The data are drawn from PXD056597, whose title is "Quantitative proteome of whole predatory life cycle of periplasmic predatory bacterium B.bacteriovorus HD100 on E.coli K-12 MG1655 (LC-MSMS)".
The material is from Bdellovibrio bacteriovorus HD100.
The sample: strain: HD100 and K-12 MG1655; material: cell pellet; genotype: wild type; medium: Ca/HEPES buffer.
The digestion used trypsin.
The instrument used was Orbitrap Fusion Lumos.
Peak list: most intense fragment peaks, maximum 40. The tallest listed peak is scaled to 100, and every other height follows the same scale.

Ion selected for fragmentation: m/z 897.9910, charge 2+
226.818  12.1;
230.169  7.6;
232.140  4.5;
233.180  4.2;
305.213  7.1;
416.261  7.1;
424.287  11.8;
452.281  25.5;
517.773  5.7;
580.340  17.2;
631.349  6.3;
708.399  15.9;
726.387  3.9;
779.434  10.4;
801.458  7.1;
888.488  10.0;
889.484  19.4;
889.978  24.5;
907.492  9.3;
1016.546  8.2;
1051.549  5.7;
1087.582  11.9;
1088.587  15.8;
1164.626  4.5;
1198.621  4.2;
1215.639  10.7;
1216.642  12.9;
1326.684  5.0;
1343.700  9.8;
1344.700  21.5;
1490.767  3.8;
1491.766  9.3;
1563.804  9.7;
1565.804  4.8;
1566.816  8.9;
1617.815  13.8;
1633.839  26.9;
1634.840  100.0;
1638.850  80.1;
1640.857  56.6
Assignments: {"y2 +GR": 232.14, "y4 +AL": 416.26, "y6 +SQ": 631.35, "y8 +GL": 801.46, "y9 +S": 888.49, "y10 +Q": 1016.55, "y11 +A": 1087.58, "y12 +Q": 1215.64, "y13 +Q": 1343.70, "b1 +(tmtpro)-F": 452.28, "b2 +Q": 580.34, "b3 +Q": 708.40, "b4 +A": 779.43, "b5 +Q": 907.49, "b7 +SG": 1051.55, "b8 +L": 1164.63, "y12-NH3": 1198.62, "y13-NH3": 1326.68, "a1": 424.29, "parent-NH3++": 889.48, "intact tag": 305.21, "y11 isotope": 1088.59, "y12 isotope": 1216.64}
Candidates:
#1 (tmtpro)-FQQAQSGLSQALGR: confident, 99%
Modifications: a TMTpro tag on the N-terminus; Formula: C71[13C]7H128N22[15N]2O24; Theoretical neutral mass: 1793.9709 Da; Protein: Probable lipoprotein (lemA, Q6MNN7); Residues: 95-108; Order taken from the database: S9-Q10, A11-L12, G13-R14